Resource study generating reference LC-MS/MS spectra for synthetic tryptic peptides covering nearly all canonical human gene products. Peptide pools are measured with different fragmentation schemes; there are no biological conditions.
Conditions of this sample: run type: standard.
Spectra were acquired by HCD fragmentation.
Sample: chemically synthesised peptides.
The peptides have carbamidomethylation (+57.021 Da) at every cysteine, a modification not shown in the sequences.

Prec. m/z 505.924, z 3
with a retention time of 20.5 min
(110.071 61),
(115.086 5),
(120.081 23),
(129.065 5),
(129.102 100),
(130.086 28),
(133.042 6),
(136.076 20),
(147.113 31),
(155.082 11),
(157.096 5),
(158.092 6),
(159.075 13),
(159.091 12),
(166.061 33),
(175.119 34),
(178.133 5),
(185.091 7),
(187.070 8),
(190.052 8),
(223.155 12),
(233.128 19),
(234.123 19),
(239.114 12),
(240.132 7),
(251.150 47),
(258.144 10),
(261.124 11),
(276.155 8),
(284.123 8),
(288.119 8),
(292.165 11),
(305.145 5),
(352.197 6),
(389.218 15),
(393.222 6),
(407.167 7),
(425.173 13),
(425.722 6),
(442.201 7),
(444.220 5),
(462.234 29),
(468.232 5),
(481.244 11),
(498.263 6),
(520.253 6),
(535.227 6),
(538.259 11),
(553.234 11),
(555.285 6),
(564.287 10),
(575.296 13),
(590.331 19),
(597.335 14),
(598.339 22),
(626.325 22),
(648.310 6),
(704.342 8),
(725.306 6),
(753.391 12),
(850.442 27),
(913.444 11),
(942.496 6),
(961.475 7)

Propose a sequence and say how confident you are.
IHTGEQPYKWEK
Est. probability: 99%

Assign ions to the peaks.
y1 (147.113), y2 (276.155), y3 (462.234), y4 (590.331), y5 (753.391), y6 (850.442), y6²⁺ (425.722), y11³⁺ (468.232), b2 (251.150), b3 (352.197), b5 (538.259), y1-H2O (129.102), y1-NH3 (130.086), y2-H2O (258.144), y3-H2O (444.220), y7-NH3 (961.475), y7-NH3²⁺ (481.244), b5-H2O (520.253), b6-H2O (648.310), a2 (223.155), int TG (159.075), int GE (187.070), int PY-CO (233.128), int HT (239.114), int PY (261.124), int TGE (288.119), int YK (292.165), int PYK (389.218), int PYKW (575.296), int PYKWE (704.342), immonium H (110.071), immonium Y (136.076), immonium W (159.091)